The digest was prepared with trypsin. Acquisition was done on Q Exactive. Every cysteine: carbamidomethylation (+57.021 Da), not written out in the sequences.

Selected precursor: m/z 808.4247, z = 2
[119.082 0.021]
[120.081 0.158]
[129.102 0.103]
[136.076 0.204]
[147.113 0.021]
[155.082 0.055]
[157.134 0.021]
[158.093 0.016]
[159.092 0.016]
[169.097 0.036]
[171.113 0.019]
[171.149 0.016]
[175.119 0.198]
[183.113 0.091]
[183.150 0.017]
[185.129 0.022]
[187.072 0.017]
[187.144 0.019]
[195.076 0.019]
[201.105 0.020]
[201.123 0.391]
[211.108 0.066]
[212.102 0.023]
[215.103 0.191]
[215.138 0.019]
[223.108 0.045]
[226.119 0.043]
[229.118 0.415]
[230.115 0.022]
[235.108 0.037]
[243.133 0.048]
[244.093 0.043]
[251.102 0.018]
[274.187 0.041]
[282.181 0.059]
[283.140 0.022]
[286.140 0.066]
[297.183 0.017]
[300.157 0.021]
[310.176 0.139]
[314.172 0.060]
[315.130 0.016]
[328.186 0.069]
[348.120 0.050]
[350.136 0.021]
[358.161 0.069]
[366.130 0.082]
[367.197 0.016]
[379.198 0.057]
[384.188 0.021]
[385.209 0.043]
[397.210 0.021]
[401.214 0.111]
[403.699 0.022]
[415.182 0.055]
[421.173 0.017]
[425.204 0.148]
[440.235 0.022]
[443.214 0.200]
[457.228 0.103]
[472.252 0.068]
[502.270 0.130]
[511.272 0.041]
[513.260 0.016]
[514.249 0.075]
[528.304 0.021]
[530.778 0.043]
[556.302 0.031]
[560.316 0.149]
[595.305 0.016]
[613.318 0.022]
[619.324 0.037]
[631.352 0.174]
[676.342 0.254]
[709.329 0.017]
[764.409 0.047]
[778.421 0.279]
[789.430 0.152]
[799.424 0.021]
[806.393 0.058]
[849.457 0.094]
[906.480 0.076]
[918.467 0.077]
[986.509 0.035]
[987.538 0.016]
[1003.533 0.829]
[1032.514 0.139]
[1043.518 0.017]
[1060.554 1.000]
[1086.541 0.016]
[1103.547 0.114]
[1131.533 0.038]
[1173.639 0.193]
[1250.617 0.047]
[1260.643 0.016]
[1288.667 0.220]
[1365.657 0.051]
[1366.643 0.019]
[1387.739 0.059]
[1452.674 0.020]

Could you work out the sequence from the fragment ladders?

The precursor at m/z 808.4247 with charge 2+ has a neutral mass of 1614.835 Da.

y fragments, read from the C-terminus, starting with one water and one proton (19.018):
y1 175.119: +156.101 = R
y2 274.187: +99.068 = V
y(n) 560.316: +286.129 = a gap of unknown composition
y(n) 631.352: +71.036 = A
y(n) 778.421: +147.069 = F
y(n) 849.457: +71.036 = A
y(n) 906.480: +57.023 = G
y(n) 1003.533: +97.053 = P
y(n) 1060.554: +57.021 = G
y(n) 1173.639: +113.085 = L/I
y(n) 1288.667: +115.028 = D
y(n) 1387.739: +99.072 = V
Going from the last y ion to the whole peptide (MH+): 228.10 = tentatively D + L/I, or E + V, or M + P, or N + N, order unknown

b ions: N-terminus first, starting mass one proton (1.007):
b2 229.118: +228.111 = tentatively D + L/I, or E + V, or M + P, order unknown
b3 328.186: +99.068 = V
b4 443.214: +115.028 = D
b5 556.302: +113.088 = L/I
b6 613.318: +57.016 = G

The steps fix [gap 228.111]VDLGPGAFA[gap 286.129]VR, where a mass stands for residues that they leave open. L = Leu or Ile.

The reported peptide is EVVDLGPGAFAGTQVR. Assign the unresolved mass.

EV weighs 228.111, for the gap of 228.111.
GTQ weighs 286.128, for the gap of 286.129.
Its calculated mass is 1614.837 Da, and the precursor gives 1614.835.

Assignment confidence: 99%
Peak annotations: immonium F 120.081; int. GP 155.082; y_1-NH3 158.093; int. LG 171.113; y_1 175.119; a_2 201.123; b_2-H2O 211.108; int. GPG 212.102; int. VD 215.103; int. PGA 226.119; b_2 229.118; int. TQ 230.115; y_2 274.187; int. GPGA 283.140; int. DLG 286.140; b_3-H2O 310.176; int. VVD 314.172; b_3 328.186; int. VDLG 385.209; b_4-H2O 425.204; b_4 443.214; y_10^2 502.270; a_5 528.304; y_11^2 530.778; b_5 556.302; y_5 560.316; b_6-H2O 595.305; b_6 613.318; y_6 631.352; y_7 778.421; parent-H2O^2 799.424; y_8 849.457; y_9 906.480; y_10-NH3 986.509; y_10 1003.533; y_11-NH3 1043.518; y_11 1060.554; y_12 1173.639; y_13 1288.667; y_14 1387.739
Looks chimeric with: YSDFANEIGFAPER, 2+, precursor 808.37. Ions: b_2 251.102; b_3 366.130; y_3 401.214; y_4 472.252; y_5 619.324; y_6 676.342; y_7 789.430; y_8 918.467; y_9 1032.514; y_10 1103.547; y_11 1250.617; y_13 1452.674